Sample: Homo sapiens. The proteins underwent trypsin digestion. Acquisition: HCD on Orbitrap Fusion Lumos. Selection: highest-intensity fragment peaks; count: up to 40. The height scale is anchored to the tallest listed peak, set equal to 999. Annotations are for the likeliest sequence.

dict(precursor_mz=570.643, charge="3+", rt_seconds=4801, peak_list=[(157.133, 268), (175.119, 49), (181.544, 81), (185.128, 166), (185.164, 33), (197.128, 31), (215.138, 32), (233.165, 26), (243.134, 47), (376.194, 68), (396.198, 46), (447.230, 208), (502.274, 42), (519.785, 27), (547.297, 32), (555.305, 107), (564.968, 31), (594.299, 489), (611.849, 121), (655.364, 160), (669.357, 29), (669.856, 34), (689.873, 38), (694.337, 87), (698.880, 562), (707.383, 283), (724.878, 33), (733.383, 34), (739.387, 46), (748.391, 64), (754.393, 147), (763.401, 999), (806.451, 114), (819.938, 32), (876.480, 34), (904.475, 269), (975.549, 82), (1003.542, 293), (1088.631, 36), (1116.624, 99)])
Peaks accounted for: -
Sequences that fit: unknown